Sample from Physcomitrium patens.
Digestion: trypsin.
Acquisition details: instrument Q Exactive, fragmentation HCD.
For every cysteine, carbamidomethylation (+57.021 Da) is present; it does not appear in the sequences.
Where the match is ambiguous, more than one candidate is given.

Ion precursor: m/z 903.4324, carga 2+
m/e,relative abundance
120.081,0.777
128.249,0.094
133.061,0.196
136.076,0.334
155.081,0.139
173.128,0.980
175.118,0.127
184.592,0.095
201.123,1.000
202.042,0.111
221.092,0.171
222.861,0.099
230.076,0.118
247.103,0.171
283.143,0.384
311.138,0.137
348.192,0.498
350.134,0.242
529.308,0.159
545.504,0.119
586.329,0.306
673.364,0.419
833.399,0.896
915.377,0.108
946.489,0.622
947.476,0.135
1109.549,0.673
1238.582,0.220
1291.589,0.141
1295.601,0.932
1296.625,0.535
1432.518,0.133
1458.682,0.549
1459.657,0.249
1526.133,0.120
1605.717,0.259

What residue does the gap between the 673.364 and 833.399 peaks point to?
A residue mass of 160.031, that of cysteine (C) with carbamidomethylation, matches the observed gap of 160.035.

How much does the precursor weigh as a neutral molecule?
That works out to 1804.850 Da: (m/z − 1.00728) × 2.

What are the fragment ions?
imm(F): 120.081
imm(Y): 136.076
internal GP: 155.081
a2: 173.128
y1: 175.118
b2: 201.123
internal YG: 221.092
internal FY-CO: 283.143
internal FY: 311.138
b3: 348.192
internal YGE: 350.134
y5: 529.308
y6: 586.329
y7: 673.364
y8: 833.399
y9: 946.489
y10: 1109.549
y11: 1238.582
y12: 1295.601
y13: 1458.682
y14: 1605.717

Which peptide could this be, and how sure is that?
TVFYGEYLCSGPGSIR
How sure: 99%